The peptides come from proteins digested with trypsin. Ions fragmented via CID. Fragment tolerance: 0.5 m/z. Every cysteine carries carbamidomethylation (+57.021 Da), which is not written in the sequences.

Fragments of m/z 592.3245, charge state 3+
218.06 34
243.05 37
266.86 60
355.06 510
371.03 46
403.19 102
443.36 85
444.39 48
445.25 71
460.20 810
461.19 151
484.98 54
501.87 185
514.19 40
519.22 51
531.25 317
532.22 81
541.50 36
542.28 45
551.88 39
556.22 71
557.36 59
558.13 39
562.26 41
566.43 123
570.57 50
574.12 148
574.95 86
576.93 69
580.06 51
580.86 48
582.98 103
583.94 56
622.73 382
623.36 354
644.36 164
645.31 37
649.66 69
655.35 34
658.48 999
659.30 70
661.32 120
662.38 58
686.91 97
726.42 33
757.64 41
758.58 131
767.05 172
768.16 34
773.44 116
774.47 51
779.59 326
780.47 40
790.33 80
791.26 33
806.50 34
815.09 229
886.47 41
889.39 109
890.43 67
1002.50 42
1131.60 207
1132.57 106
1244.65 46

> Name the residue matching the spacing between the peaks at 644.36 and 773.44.
Delta = 129.08; match: glutamate (E) (residue mass 129.04).

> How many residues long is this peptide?
The peptide is 17 residues long.

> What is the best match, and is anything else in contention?
- [+42.0106]-M[+15.9949]SISSLLVLELAGNAAK (99%)

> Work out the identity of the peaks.
m/z 218.06: y2
m/z 403.19: y4
m/z 460.20: y5
m/z 531.25: y6
m/z 644.36: y7
m/z 773.44: y8
m/z 886.47: y9
m/z 790.33: b7
m/z 889.39: b8
m/z 445.25: b8 2+
m/z 1002.50: b9
m/z 501.87: b9 2+
m/z 1131.60: b10
m/z 566.43: b10 2+
m/z 1244.65: b11
m/z 622.73: b11 2+
m/z 658.48: b12 2+
m/z 686.91: b13 2+
m/z 779.59: b15 2+
m/z 815.09: b16 2+
m/z 514.19: y6-NH3
m/z 461.19: y5 M+1
m/z 532.22: y6 M+1
m/z 645.31: y7 M+1
m/z 774.47: y8 M+1
m/z 791.26: b7 M+1
m/z 890.43: b8 M+1
m/z 1132.57: b10 M+1